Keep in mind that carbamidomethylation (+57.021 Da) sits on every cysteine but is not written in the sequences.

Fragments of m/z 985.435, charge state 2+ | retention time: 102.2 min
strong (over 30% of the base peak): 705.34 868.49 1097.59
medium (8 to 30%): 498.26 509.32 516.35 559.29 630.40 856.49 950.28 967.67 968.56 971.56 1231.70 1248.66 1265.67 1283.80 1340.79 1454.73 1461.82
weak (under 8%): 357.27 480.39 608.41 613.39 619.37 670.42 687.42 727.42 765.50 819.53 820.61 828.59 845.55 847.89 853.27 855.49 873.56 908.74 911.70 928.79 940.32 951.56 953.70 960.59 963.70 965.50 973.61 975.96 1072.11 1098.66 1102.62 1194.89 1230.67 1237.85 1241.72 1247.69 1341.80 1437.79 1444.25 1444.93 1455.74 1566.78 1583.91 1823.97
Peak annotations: 509.32 is y4 | 608.41 is y5 +V | 705.34 is y6 +P | 868.49 is y7 +Y | 1097.59 is y9 +DN | 1283.80 is y10 +W | 1340.79 is y11 +G | 1454.73 is y12 +N | 1583.91 is y13 +E | 516.35 is b4 | 630.40 is b5 +N | 873.56 is b7 +GW | 1102.62 is b9 +DN | 1265.67 is b10 +Y | 1461.82 is b12 +PV | 1823.97 is b15 +CMA | 965.50 is y8-NH3 | 1437.79 is y12-NH3 | 1566.78 is y13-NH3 | 498.26 is b4-H2O | 613.39 is b5-NH3 | 670.42 is b6-NH3 | 855.49 is b7-H2O | 856.49 is b7-NH3 | 971.56 is b8-NH3 | 1247.69 is b10-H2O | 1248.66 is b10-NH3 | 845.55 is a7 | 960.59 is a8 | 1098.66 is y9 isotope | 1341.80 is y11 isotope | 1455.74 is y12 isotope
Top candidate: [Gln->pyro-Glu]-QFKENGWDNYPVCMAK, high, 99%
Molecular formula: C88H124N22O26S2
Intensity explained: 68%
Source protein: Formate--tetrahydrofolate ligase (fhs, A6QHR5)
Position in protein: 472-487
Organism: Staphylococcus aureus
Precursor neutral mass: 1968.855 Da

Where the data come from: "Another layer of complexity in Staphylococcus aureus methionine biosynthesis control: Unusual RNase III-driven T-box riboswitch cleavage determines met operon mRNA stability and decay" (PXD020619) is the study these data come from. Sample organism: Staphylococcus aureus subsp. aureus str. Newman. Proteolytic enzyme: trypsin. How were the ions fragmented? By CID. MS2 resolution: low (0.5 m/z tolerance).